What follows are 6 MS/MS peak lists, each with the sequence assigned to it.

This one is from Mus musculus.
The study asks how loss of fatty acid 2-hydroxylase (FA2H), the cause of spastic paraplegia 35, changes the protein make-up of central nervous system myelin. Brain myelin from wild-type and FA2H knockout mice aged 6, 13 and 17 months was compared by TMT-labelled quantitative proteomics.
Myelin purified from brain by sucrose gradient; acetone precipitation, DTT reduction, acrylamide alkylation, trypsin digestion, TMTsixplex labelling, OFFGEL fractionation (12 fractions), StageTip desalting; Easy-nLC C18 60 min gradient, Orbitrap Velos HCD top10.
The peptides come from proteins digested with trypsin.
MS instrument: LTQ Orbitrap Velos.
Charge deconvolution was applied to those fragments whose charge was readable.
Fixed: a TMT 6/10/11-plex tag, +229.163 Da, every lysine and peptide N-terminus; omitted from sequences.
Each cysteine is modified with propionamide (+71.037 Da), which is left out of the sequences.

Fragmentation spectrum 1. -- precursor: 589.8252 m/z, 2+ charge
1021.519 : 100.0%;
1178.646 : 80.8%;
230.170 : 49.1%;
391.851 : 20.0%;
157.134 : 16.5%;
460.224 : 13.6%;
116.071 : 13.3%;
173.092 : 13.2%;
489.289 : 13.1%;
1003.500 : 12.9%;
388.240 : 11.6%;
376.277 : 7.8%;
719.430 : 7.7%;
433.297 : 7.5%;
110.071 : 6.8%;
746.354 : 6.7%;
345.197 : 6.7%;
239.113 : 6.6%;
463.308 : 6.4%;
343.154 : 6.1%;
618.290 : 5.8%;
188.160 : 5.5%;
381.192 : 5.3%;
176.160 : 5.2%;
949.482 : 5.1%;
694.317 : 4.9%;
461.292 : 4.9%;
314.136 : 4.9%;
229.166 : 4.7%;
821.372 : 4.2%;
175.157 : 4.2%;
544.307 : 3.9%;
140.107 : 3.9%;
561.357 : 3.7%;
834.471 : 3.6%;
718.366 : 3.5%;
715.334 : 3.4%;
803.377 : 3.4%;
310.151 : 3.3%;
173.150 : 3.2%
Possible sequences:
  DDSAQGK (high, 90%)
Mods: only the fixed ones; Bond coverage: 5 of 6
Fragment annotation: 1178.646 -> precursor; 230.170 -> tag ion; 460.224 -> b2; 376.277 -> y1; 719.430 -> y5; 433.297 -> y2; 746.354 -> b5; 345.197 -> b1; 618.290 -> b4; 561.357 -> y3; 803.377 -> b6

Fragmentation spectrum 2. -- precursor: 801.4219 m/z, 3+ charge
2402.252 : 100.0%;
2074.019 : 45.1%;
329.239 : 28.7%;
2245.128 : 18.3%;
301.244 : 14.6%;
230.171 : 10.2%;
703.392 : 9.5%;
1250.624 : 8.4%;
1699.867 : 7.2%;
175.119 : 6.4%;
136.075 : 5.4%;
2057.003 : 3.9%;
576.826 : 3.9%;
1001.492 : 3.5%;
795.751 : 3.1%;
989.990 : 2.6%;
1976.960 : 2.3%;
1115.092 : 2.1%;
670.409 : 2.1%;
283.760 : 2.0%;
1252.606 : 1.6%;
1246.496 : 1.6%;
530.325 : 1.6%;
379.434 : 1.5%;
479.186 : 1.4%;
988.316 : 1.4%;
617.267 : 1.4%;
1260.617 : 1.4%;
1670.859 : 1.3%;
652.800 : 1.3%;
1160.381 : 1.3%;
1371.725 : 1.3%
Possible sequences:
  VPPFYYRPTFSDCQLLR (high, 90%)
Mods: only the fixed ones; Bond coverage: 7 of 16
Fragment annotation: 2402.252 -> precursor; 2074.019 -> y16; 329.239 -> b1; 301.244 -> a1; 230.171 -> tag ion; 703.392 -> y5; 1250.624 -> y10; 1699.867 -> b12; 175.119 -> y1; 136.075 -> imm Y; 2057.003 -> y16-NH3; 576.826 -> b7^2; 1001.492 -> b14^2; 795.751 -> precursor-NH3^3; 1976.960 -> y15; 670.409 -> b4

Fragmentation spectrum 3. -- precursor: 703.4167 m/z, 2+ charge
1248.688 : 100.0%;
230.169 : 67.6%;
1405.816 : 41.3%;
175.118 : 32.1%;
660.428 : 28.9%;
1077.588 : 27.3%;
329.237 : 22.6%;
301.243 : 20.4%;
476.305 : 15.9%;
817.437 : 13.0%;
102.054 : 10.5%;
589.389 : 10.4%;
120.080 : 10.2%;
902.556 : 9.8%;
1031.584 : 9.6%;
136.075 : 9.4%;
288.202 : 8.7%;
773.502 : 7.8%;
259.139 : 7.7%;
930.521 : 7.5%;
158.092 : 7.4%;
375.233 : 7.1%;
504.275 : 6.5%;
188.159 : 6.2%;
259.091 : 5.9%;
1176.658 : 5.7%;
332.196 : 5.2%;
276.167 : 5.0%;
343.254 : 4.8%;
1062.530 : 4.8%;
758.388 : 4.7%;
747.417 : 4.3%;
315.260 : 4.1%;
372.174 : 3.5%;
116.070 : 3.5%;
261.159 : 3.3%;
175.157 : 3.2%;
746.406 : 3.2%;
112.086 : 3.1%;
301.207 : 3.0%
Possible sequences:
  VFIAIEEVTR (very high, 99%)
Mods: only the fixed ones; Bond coverage: 9 of 9
Fragment annotation: 230.169 -> tag ion; 1405.816 -> precursor; 175.118 -> y1; 660.428 -> b4; 1077.588 -> y9; 329.237 -> b1; 301.243 -> a1; 476.305 -> b2; 817.437 -> y7; 102.054 -> imm E; 589.389 -> b3; 120.080 -> imm F; 902.556 -> b6; 1031.584 -> b7; 773.502 -> b5; 259.139 -> y2-NH3; 930.521 -> y8; 158.092 -> y1-NH3; 375.233 -> y3; 504.275 -> y4; 259.091 -> internal EE; 332.196 -> internal FIA; 276.167 -> y2; 372.174 -> internal IEE; 261.159 -> internal FI; 746.406 -> y6; 112.086 -> imm R-NH3

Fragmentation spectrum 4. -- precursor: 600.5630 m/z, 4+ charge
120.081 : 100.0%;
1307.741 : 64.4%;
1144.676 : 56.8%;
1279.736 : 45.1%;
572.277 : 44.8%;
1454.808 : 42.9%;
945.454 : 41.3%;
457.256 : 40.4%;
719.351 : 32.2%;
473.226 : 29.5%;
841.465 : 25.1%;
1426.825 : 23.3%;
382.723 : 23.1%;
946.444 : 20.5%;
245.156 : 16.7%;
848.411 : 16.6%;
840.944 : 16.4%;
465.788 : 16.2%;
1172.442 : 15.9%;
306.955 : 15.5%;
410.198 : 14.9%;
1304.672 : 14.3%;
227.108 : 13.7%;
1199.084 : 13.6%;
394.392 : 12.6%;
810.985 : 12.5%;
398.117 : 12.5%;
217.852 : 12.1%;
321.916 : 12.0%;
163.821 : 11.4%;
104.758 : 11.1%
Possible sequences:
  ILHSHLVDYFPEFDGPQR (high, 90%)
Mods: only the fixed ones; Bond coverage: 7 of 17
Fragment annotation: 120.081 -> imm F; 1307.741 -> b9; 1144.676 -> b8; 1279.736 -> a9; 572.277 -> y5; 1454.808 -> b10; 945.454 -> y8; 457.256 -> y4; 719.351 -> y6; 473.226 -> y8^2; 840.944 -> b12^2; 465.788 -> b6^2

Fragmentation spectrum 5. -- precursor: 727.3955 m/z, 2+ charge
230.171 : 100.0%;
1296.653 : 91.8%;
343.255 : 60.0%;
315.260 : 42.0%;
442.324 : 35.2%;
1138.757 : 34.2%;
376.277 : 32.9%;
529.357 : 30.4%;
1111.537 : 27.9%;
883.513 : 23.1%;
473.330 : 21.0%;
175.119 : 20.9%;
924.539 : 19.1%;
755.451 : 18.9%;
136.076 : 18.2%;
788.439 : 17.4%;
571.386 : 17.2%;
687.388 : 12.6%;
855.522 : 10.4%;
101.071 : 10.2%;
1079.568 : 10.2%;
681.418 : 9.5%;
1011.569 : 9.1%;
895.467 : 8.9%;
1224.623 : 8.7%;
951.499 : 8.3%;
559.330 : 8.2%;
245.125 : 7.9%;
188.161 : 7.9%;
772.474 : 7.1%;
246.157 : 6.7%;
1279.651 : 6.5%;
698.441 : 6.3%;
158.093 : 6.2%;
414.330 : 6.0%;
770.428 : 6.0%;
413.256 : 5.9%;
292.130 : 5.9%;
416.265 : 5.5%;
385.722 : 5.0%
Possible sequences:
  ISEQTYQLSR (very high, 99%)
Mods: only the fixed ones; Bond coverage: 7 of 9
Fragment annotation: 230.171 -> tag ion; 343.255 -> b1; 315.260 -> a1; 1111.537 -> y9; 175.119 -> y1; 136.076 -> imm Y; 788.439 -> b5; 687.388 -> b4; 101.071 -> imm Q; 1079.568 -> b7; 895.467 -> y7; 951.499 -> b6; 559.330 -> b3; 245.125 -> y2-NH3; 158.093 -> y1-NH3; 770.428 -> b5-H2O

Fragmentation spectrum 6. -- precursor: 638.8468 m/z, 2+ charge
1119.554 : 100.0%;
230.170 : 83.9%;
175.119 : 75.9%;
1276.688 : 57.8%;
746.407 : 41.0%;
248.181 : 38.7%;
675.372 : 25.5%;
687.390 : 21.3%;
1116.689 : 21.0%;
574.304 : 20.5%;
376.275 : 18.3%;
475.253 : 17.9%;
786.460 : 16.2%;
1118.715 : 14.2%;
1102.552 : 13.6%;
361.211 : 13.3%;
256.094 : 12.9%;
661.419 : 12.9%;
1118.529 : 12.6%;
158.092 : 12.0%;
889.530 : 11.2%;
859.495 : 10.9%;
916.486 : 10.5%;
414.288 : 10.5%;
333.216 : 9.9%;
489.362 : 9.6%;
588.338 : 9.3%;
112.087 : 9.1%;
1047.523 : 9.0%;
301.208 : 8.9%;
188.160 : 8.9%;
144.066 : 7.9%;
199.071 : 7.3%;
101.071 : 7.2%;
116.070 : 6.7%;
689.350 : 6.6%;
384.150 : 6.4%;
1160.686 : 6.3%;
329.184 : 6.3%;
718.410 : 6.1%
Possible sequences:
  MNLSAIQDR (very high, 99%)
Mods: only the fixed ones; Bond coverage: 7 of 8
Fragment annotation: 230.170 -> tag ion; 175.119 -> y1; 1276.688 -> precursor; 746.407 -> b5; 675.372 -> b4; 475.253 -> b2; 361.211 -> b1; 158.092 -> y1-NH3; 859.495 -> b6; 916.486 -> y8; 333.216 -> a1; 588.338 -> b3; 112.087 -> imm R-NH3; 101.071 -> imm Q; 718.410 -> a5